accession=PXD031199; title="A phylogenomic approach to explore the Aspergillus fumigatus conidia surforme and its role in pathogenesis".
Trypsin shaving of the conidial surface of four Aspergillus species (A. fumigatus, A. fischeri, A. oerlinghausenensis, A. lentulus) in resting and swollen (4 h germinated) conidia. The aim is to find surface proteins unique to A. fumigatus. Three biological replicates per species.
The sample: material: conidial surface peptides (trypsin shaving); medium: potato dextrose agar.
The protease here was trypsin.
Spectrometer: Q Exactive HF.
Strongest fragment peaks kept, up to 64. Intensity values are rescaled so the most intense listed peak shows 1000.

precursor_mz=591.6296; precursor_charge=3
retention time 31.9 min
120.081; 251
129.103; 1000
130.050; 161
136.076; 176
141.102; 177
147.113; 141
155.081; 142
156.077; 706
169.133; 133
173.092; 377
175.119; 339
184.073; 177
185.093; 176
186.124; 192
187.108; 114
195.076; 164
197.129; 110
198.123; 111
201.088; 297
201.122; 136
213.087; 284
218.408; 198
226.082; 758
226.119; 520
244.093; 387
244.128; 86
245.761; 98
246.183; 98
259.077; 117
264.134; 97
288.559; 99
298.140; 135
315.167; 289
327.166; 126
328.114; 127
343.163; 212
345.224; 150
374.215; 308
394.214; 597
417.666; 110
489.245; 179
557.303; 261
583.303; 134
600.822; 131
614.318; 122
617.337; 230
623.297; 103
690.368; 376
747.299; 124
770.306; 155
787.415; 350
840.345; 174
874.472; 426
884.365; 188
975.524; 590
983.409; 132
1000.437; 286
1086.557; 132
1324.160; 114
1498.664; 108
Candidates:
* (ac)-SNVETPQTGSLKDQAR	0.99
Monoisotopic mass: 1771.8701 Da | Precursor mass error: -1.7 ppm | Matched intensity: 30% | Backbone bonds with an ion: 10 of 15 | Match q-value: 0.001
Peak identities:
120.081; 251 unknown
129.103; 1000 unknown
130.050; 161 b1
136.076; 176 unknown
141.102; 177 unknown
147.113; 141 unknown
155.081; 142 unknown
156.077; 706 unknown
169.133; 133 unknown
173.092; 377 unknown
175.119; 339 y1
184.073; 177 unknown
185.093; 176 unknown
186.124; 192 unknown
187.108; 114 unknown
195.076; 164 unknown
197.129; 110 unknown
198.123; 111 unknown
201.088; 297 unknown
201.122; 136 unknown
213.087; 284 unknown
218.408; 198 unknown
226.082; 758 b2-H2O
226.119; 520 unknown
244.093; 387 b2
244.128; 86 unknown
245.761; 98 unknown
246.183; 98 unknown
259.077; 117 unknown
264.134; 97 unknown
288.559; 99 unknown
298.140; 135 unknown
315.167; 289 a3
327.166; 126 int TPQ
328.114; 127 unknown
343.163; 212 b3
345.224; 150 unknown
374.215; 308 y3
394.214; 597 unknown
417.666; 110 unknown
489.245; 179 y4
557.303; 261 unknown
583.303; 134 unknown
600.822; 131 y11(2+)
614.318; 122 unknown
617.337; 230 y5
623.297; 103 unknown
690.368; 376 unknown
747.299; 124 unknown
770.306; 155 unknown
787.415; 350 unknown
840.345; 174 unknown
874.472; 426 y8
884.365; 188 unknown
975.524; 590 y9
983.409; 132 unknown
1000.437; 286 unknown
1086.557; 132 y10-NH3
1324.160; 114 unknown
1498.664; 108 unknown